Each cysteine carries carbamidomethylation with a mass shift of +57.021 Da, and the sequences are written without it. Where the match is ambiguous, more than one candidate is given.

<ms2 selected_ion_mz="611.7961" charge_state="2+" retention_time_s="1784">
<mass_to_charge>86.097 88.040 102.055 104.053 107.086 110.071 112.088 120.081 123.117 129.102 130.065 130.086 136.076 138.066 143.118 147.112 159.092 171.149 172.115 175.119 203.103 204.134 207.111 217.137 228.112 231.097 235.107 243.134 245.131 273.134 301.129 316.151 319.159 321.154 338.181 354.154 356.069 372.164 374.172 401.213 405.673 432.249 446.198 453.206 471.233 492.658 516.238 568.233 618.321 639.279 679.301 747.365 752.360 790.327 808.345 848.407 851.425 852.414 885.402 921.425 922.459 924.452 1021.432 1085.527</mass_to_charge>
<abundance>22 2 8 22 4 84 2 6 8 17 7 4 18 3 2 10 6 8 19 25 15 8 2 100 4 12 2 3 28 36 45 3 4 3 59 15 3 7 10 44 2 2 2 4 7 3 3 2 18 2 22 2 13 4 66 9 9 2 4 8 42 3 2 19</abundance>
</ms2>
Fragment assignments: 175.119 y1 | 338.181 y2 | 453.206 y3 | 568.233 y4 | 639.279 y5 | 752.360 y6 | 851.425 y7 | 922.459 y8 | 1085.527 y9 | 301.129 b2 | 372.164 b3 | 471.233 b4 | 885.402 b8 | 321.154 y2-NH3 | 354.154 b3-H2O | 273.134 a2 | 207.111 int YA-CO | 235.107 int YA | 86.097 imm. L/I | 88.040 imm. D | 110.071 imm. H | 112.088 imm. R-NH3 | 136.076 imm. Y
Best match: HYAVLADDYR
Confidence in the match: 99%
Modified residues: none
Formula: C55H79N15O17
Monoisotopic mass: 1221.5778 Da
Precursor error: -0.2 ppm
Bonds covered: 9 of 9
Residues the ladder does not order: none

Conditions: The sample was sourced from Homo sapiens. Sample conditions: strain: K562; treatment: none (nuclear proteome); extract: nuclear extract, FASP digest; method: label-free, SAX fractionation; fraction: SAX pH 4. The fragments were produced by HCD.